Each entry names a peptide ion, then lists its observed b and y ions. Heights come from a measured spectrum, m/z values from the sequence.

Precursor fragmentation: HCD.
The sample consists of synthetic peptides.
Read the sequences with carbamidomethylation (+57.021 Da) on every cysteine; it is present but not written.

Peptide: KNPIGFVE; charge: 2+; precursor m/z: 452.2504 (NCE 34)
148.060 100 y1+
243.145 6 b2+
247.129 26 y2+
340.198 1 b3+
451.219 1 y4+
453.282 3 b4+
510.303 12 b5+
657.372 38 b6+
661.356 3 y6+
756.440 8 b7+

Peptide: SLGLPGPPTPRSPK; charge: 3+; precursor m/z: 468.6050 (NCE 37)
147.113 1 y1+
201.123 45 b2+
244.166 4 y2+
258.145 56 b3+
292.679 1 y5++
331.198 2 y3+
371.229 1 b4+
391.730 23 y7++
440.256 100 y8++
468.767 24 y9++
487.299 1 y4+
517.293 35 y10++
525.303 1 b6+
537.309 1 b11++
573.835 1 y11++
584.352 21 y5+
602.346 1 y12++
622.356 1 b7+
685.399 9 y6+
782.452 63 y7+
879.505 10 y8+
936.526 20 y9+
1033.579 3 y10+

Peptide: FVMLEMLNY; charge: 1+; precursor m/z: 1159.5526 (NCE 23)
247.144 2 b2+
296.124 4 y2+
378.185 11 b3+
409.208 2 y3+
491.269 15 b4+
540.249 11 y4+
620.311 53 b5+
669.291 10 y5+
751.352 96 b6+
782.375 9 y6+
864.436 100 b7+
913.416 9 y7+
978.479 44 b8+

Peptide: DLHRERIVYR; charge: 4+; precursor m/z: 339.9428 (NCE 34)
169.595 1 y2++
175.119 10 y1+
219.129 1 y3++
229.118 1 b2+
236.150 1 y5+++
261.643 1 b4++
269.812 1 b6+++
275.671 1 y4++
279.164 1 y6+++
307.507 1 b7+++
331.198 14 y7+++
338.182 13 y2+
340.530 1 b8+++
353.722 5 y5++
376.884 100 y8+++
404.215 1 b6++
414.579 18 y9+++
418.243 17 y6++
437.251 7 y3+
460.757 1 b7++
496.293 1 y7++
550.335 3 y4+
564.823 1 y8++

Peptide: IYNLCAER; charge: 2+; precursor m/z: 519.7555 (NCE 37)
175.119 26 y1+
268.118 1 y4++
277.155 16 b2+
304.162 4 y2+
324.660 1 y5++
375.199 12 y3+
381.682 1 y6++
391.198 11 b3+
463.213 1 y7++
504.282 1 b4+
535.229 35 y4+
648.313 32 y5+
762.356 100 y6+
925.420 43 y7+

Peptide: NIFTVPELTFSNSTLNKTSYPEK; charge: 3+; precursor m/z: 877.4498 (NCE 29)
147.113 6 y1+
228.134 24 b2+
373.208 21 y3+
375.203 12 b3+
476.250 4 b4+
536.271 3 y4+
623.304 3 y5+
724.351 5 y6+
808.402 3 y14++
858.926 6 y15++
915.468 6 y16++
966.489 6 y8+
979.989 4 y17++
1028.515 100 y18++
1078.050 11 y19++
1128.573 7 y20++
1129.571 4 b20++
1202.108 23 y21++
1381.696 3 y12+
1468.728 6 y13+
1615.796 3 y14+
1716.844 3 y15+

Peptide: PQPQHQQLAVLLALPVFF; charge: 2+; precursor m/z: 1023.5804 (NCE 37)
166.086 3 y1+
226.119 34 b2+
313.155 41 y2+
451.230 3 b4+
509.276 17 y4+
514.767 100 b9++
564.301 80 b10++
588.289 8 b5+
620.844 29 b11++
677.385 6 b12++
716.347 7 b6+
844.406 11 b7+
957.490 12 b8+
1028.527 20 b9+
1127.596 20 b10+
1240.680 11 b11+
1353.764 8 b12+
1424.801 6 b13+

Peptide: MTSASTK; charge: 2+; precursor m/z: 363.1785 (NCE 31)
147.113 28 y1+
233.095 12 b2+
248.160 31 y2+
297.658 1 y6++
335.193 41 y3+
406.230 23 y4+
493.262 85 y5+
594.309 100 y6+

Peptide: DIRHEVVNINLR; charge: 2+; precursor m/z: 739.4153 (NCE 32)
175.119 9 y1+
229.118 1 b2+
288.203 1 y2+
385.219 8 b3+
402.246 3 y3+
425.233 1 b7++
482.254 6 b8++
515.330 1 y4+
522.278 1 b4+
538.796 3 b9++
547.309 5 y9++
595.817 3 b10++
625.360 4 y10++
629.373 1 y5+
651.321 2 b5+
652.359 1 b11++
681.902 100 y11++
728.441 3 y6+
750.389 2 b6+
827.510 4 y7+
849.458 2 b7+
956.552 5 y8+
963.501 2 b8+
1076.585 2 b9+
1093.611 11 y9+
1190.628 2 b10+
1303.712 2 b11+

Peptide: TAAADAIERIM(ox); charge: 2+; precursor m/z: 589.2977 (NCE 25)
166.053 33 y1+
173.092 66 b2+
244.129 70 b3+
279.137 15 y2+
315.166 29 b4+
339.186 2 y5++
430.193 21 b5+
432.218 4 y7++
435.238 25 y3+
450.233 9 b9++
467.737 2 y8++
501.230 20 b6+
503.255 20 y9++
538.774 3 y10++
564.281 76 y4+
614.314 12 b7+
677.365 72 y5+
743.357 4 b8+
748.402 59 y6+
863.429 100 y7+
899.458 16 b9+
934.466 67 y8+
1005.503 73 y9+
1012.542 25 b10+
1076.541 2 y10+